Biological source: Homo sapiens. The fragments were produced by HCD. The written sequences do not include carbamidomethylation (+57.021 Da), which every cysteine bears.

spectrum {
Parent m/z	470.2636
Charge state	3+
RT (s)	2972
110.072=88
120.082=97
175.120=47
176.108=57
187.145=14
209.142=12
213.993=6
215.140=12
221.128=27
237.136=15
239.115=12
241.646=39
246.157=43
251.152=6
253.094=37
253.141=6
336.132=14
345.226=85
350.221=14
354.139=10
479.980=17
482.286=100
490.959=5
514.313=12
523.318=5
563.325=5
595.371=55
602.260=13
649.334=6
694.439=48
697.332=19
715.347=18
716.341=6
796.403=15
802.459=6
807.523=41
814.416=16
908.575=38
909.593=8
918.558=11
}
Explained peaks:
- y1 +R, 175.120
- y2 +A, 246.157
- y3 +V, 345.226
- y4 +H, 482.286
- y4²⁺, 241.646
- y5 +L, 595.371
- y6 +V, 694.439
- y7 +L, 807.523
- y8 +T, 908.575
- y9²⁺ +H, 523.318
- b5, 602.260
- b6 +L, 715.347
- b7 +V, 814.416
- y9-H2O²⁺, 514.313
- b6-H2O, 697.332
- b7-H2O, 796.403
- a2, 221.128
- int TL-CO, 187.145
- int HV-CO, 209.142
- int TL, 215.140
- int HV, 237.136
- int HT, 239.115
- int LH, 251.152
- int N[+0.9840]H, 253.094
- int TN[+0.9840]H-H2O, 336.132
- int VLH, 350.221
- int TN[+0.9840]H, 354.139
- imm H, 110.072
- imm F, 120.082
Peptide: FTN[+0.9840]HTLVLHVAR [secure]
Chemical formula: C64H101N19O17 | Theoretical neutral mass: 1407.7623 Da | Mass error: +4.7 ppm | Share of listed intensity explained: 88% | Backbone bonds with an ion: 9 of 11 | Protein: Protein-arginine deiminase type-4 (PADI4, Q9UM07) | Protein positions: 194-205 | Species: Homo sapiens | Residues the ladder does not order: F1-N3